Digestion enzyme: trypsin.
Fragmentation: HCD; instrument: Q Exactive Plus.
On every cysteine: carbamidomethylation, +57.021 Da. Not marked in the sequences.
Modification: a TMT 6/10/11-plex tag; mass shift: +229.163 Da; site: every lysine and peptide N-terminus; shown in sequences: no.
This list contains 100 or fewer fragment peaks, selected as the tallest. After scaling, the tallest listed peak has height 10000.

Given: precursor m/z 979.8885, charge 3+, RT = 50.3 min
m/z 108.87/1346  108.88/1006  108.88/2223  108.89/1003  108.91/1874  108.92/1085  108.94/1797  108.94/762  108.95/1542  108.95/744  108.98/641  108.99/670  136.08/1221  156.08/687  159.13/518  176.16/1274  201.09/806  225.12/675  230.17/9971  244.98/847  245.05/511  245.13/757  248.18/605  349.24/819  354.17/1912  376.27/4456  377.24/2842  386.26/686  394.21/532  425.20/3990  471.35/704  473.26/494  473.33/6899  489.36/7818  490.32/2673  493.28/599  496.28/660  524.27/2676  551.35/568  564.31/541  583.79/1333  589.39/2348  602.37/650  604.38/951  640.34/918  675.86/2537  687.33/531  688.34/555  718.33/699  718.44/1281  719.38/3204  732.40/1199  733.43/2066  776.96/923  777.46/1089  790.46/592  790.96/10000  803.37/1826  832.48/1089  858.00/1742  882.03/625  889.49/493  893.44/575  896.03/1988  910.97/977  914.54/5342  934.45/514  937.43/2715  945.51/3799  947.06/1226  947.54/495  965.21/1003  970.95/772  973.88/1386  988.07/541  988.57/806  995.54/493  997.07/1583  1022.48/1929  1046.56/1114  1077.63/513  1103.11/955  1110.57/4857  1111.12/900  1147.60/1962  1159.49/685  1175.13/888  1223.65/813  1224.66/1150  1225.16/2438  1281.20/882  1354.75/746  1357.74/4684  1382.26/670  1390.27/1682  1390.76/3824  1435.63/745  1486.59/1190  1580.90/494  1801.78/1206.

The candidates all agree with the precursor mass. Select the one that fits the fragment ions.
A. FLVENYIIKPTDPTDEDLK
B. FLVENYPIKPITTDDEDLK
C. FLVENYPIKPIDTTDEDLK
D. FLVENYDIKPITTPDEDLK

Candidate D. Number of matched b and y ions: 16 for A, 15 for B, 15 for C and 28 for D.

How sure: 0.99
Fragment ions: 376.27 -> y1 | 489.36 -> y2 | 604.38 -> y3 | 733.43 -> y4 | 945.51 -> y6 | 473.26 -> y6^2+ | 1046.56 -> y7 | 1147.60 -> y8 | 1357.74 -> y10 | 858.00 -> y11^2+ | 914.54 -> y12^2+ | 1175.13 -> y16^2+ | 1224.66 -> y17^2+ | 1281.20 -> y18^2+ | 377.24 -> b1 | 490.32 -> b2 | 589.39 -> b3 | 718.44 -> b4 | 832.48 -> b5 | 995.54 -> b6 | 1110.57 -> b7 | 1223.65 -> b8 | 1580.90 -> b9 | 790.96 -> b9^2+ | 896.03 -> b11^2+ | 997.07 -> b13^2+ | 1103.11 -> b15^2+ | 1225.16 -> b17^2+ | 471.35 -> y2-18 | 988.07 -> b13-18^2+ | 349.24 -> a1 | 973.88 -> parent-18^3+ | 136.08 -> immonium Y | 230.17 -> intact tag | 988.57 -> b13-18^2+ isotope